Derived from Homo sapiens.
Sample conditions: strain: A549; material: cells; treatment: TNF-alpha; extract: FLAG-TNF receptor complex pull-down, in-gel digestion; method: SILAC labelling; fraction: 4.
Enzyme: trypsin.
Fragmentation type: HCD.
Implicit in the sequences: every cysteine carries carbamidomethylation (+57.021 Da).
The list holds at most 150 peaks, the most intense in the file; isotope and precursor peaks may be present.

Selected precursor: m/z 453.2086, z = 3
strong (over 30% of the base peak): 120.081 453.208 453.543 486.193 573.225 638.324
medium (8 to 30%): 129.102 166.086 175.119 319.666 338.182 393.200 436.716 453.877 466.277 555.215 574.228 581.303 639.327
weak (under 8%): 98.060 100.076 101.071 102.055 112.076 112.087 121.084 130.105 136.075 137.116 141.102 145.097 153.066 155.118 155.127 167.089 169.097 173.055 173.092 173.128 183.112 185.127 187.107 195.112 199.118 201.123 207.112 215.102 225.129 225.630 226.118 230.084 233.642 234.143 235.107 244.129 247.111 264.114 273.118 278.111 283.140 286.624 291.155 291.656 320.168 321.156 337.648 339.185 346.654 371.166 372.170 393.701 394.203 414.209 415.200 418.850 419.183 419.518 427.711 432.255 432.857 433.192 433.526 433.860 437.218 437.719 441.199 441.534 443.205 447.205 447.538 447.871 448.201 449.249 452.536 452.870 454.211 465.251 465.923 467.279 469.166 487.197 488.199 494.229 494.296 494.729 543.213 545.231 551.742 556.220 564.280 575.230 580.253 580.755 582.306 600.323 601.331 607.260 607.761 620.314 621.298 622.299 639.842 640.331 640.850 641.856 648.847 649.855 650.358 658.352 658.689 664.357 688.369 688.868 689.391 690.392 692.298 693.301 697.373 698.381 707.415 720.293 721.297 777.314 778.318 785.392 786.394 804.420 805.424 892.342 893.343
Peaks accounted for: [(175.119, "y1"), (338.182, "y2"), (466.277, "y3"), (233.642, "y3^2+"), (581.303, "y4"), (291.155, "y4^2+"), (638.324, "y5"), (319.666, "y5^2+"), (785.392, "y6"), (393.200, "y6^2+"), (436.716, "y7^2+"), (494.229, "y8^2+"), (551.742, "y9^2+"), (580.253, "y10^2+"), (199.118, "b1"), (371.166, "b3"), (486.193, "b4"), (573.225, "b5"), (720.293, "b6"), (777.314, "b7"), (892.342, "b8"), (321.156, "y2-NH3"), (449.249, "y3-NH3"), (225.129, "y3-NH3^2+"), (564.280, "y4-NH3"), (620.314, "y5-H2O"), (621.298, "y5-NH3"), (427.711, "y7-H2O^2+"), (469.166, "b4-NH3"), (555.215, "b5-H2O"), (278.111, "b5-H2O^2+"), (545.231, "a5"), (692.298, "a6"), (447.205, "prec-H2O^3+"), (453.208, "prec^3+"), (173.055, "internal GD"), (207.112, "internal SF-CO"), (235.107, "internal SF"), (244.129, "internal DK"), (112.087, "imm R-NH3"), (120.081, "imm F"), (136.075, "imm Y"), (121.084, "imm F isotope"), (225.630, "y3-NH3^2+ isotope"), (234.143, "y3^2+ isotope"), (291.656, "y4^2+ isotope"), (320.168, "y5^2+ isotope"), (339.185, "y2 isotope"), (372.170, "b3 isotope"), (393.701, "y6^2+ isotope"), (394.203, "y6^2+ 2nd isotope"), (437.218, "y7^2+ isotope"), (437.719, "y7^2+ 2nd isotope"), (447.538, "prec-H2O^3+ isotope"), (447.871, "prec-H2O^3+ 2nd isotope"), (448.201, "prec-H2O^3+ 3rd isotope"), (453.543, "prec^3+ isotope"), (453.877, "prec^3+ 2nd isotope"), (454.211, "prec^3+ 3rd isotope"), (467.279, "y3 isotope"), (487.197, "b4 isotope"), (488.199, "b4 2nd isotope"), (494.729, "y8^2+ isotope"), (556.220, "b5-H2O isotope"), (574.228, "b5 isotope"), (575.230, "b5 2nd isotope"), (580.755, "y10^2+ isotope"), (582.306, "y4 isotope"), (622.299, "y5-NH3 isotope"), (639.327, "y5 isotope"), (640.331, "y5 2nd isotope"), (693.301, "a6 isotope"), (721.297, "b6 isotope"), (778.318, "b7 isotope"), (786.394, "y6 isotope"), (893.343, "b8 isotope")]
Putative IDs:
  [+42.0106]-RGDDSFGDKYR, probability 0.99
Precursor mass error: -1.4 ppm; Share of listed intensity explained: 84%; Bonds covered: 10 of 10; Protein match: Eukaryotic translation initiation factor 4B (EIF4B, P23588); Organism: Homo sapiens; Observed mass: 1356.604 Da